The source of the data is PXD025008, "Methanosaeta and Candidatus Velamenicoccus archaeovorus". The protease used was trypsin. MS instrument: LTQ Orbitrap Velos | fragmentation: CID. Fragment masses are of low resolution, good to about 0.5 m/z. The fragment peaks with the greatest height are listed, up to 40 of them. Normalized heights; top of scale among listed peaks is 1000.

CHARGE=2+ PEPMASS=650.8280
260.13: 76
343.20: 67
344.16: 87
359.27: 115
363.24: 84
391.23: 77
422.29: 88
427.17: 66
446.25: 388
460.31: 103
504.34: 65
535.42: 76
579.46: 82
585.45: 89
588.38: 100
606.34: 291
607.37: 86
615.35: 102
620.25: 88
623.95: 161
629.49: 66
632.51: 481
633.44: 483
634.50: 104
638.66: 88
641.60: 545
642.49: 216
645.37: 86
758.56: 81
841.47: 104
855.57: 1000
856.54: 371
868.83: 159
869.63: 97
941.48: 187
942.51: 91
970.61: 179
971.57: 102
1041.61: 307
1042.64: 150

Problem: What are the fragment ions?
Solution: y9 855.57 | prec-H2O++ 641.60 | b4 446.25 | y9 13C 856.54 | y11 1041.61 | y10 970.61 | y11 13C 1042.64 | b9 841.47 | y4 460.31 | y10 13C 971.57 | y6 588.38 | y12++ 585.45 | y7 645.37 | y3 363.24 | y8 758.56 | b2 260.13 | b11++ 535.42

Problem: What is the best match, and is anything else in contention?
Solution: MKADPLGGAPMGR, 99%

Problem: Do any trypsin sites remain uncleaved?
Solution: 1, after K2.